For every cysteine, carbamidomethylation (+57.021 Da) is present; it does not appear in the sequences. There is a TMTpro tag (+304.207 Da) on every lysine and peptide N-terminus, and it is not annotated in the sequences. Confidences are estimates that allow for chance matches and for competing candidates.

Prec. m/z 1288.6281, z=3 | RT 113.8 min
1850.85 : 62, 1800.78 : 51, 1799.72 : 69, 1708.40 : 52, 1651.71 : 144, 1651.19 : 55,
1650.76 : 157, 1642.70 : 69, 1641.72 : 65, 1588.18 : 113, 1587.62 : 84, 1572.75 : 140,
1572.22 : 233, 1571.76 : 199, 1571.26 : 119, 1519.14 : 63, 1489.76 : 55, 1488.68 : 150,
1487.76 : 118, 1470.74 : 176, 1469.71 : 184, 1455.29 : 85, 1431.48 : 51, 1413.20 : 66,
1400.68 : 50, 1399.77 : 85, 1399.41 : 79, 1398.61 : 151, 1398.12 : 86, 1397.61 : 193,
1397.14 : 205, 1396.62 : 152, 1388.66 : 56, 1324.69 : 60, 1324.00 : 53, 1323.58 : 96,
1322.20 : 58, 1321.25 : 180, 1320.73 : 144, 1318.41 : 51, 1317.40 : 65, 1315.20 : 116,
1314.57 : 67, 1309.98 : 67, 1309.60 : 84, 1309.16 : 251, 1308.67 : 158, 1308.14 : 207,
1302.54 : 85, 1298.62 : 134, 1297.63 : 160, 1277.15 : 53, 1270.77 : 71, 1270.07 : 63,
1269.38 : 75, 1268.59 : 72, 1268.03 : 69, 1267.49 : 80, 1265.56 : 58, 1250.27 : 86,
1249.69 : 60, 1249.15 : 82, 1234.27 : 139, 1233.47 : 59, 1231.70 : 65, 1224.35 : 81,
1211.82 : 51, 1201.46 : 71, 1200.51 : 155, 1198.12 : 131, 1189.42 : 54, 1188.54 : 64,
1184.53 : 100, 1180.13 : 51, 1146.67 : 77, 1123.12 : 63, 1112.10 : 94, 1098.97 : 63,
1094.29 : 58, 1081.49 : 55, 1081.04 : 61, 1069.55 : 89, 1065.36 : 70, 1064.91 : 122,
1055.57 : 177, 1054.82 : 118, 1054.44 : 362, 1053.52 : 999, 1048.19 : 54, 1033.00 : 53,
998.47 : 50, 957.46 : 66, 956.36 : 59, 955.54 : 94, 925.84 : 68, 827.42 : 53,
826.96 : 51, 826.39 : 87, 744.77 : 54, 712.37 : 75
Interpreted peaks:
y5 957.46
y8 +TFP 1302.54
y10 +GE 1488.68
y10++ 744.77
y11 +Y 1651.71
y11++ 826.39
y16++ 1033.00
y18++ +GT 1112.10
y20++ +GD 1198.12
y21++ +A 1233.47
y26++ 1455.29
y27++ +Q 1519.14
b5 955.54
b7 +GG 1069.55
b8 +D 1184.53
b9 +I 1297.63
b11 +TA 1469.71
b13 +GD 1641.72
b15 +GT 1799.72
b21++ 1188.54
b25-H2O++ 1396.62
b5 isotope 956.36
b9 isotope 1298.62
b11 isotope 1470.74
y10 isotope 1489.76
b13 isotope 1642.70
b15 isotope 1800.78
Leading candidate: DFM(ox)IQGGDITAGDGTGGVSIYGETFPDEN(deam)FK
Match probability: 45%
Alternative assignments: DFM(ox)IQGGDITAGDGTGGVSIYGETFPDENFK picked at isotope +1 - 5%
A deamidated peptide is hard to tell from a heavier isotope of the unmodified one.
Precursor neutral mass: 3862.862 Da

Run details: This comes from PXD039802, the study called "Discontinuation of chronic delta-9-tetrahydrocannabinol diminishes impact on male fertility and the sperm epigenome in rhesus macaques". Material from Macaca mulatta was analysed. Conditions of this sample: run type: fraction series; material: seminal fluid; mixed conditions: pre-THC, moderate THC, heavy THC and post-discontinuation samples plus pooled reference. enzyme=trypsin. Instrument: Orbitrap Fusion. Low-resolution MS/MS; allow 0.5 m/z on fragment masses.